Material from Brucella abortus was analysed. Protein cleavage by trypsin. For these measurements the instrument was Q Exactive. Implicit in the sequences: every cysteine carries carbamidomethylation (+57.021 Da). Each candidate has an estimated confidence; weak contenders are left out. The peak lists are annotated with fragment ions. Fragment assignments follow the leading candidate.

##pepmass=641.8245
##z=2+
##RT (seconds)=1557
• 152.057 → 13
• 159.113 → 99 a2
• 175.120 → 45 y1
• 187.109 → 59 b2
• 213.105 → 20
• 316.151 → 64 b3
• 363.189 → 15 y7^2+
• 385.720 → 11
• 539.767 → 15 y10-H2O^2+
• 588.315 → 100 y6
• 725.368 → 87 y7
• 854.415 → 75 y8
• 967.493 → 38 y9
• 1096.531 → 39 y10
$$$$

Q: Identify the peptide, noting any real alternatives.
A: SVEIEHGGALDR, confident, 99%

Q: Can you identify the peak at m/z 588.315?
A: Peak m/z 588.315 -> y6: the last 6 residues (GGALDR), charge 1+.

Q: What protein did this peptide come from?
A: threonine-phosphate decarboxylase (cobC, Q57CK3), residues 2 to 13.

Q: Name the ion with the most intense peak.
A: The ion y6 gives the peak at m/z 588.315; it corresponds to the last 6 residues (GGALDR), charge 1+.